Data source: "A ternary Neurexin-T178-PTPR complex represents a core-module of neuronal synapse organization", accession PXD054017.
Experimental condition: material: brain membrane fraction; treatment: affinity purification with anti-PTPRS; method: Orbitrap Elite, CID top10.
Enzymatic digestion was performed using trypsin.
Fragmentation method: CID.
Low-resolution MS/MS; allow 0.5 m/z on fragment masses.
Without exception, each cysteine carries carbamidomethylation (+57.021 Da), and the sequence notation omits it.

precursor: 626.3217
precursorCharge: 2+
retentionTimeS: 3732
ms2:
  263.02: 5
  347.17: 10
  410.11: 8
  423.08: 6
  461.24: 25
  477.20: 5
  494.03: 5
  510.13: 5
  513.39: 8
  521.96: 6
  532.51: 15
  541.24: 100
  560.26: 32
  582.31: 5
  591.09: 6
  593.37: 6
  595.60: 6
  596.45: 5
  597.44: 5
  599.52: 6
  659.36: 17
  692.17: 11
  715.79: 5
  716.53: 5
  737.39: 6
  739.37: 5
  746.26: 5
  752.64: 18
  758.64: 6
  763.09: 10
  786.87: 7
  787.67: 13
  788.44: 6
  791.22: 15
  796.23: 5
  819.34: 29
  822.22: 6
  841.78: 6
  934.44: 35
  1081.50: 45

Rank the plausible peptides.
AVFDCVVNSLK (confident)

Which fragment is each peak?
347.17 [y3], 410.11 [y7^2+], 461.24 [y4], 532.51 [y9-H2O^2+], 541.24 [y9^2+], 560.26 [y5], 659.36 [y6], 692.17 [b6], 791.22 [b7], 819.34 [y7], 934.44 [y8], 1081.50 [y9]

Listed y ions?
y3, y4, y5, y6, y7, y8 and y9.

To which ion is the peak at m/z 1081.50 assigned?
What appears at m/z 1081.50 is y9, namely the last 9 residues (FDCVVNSLK), charge 1+.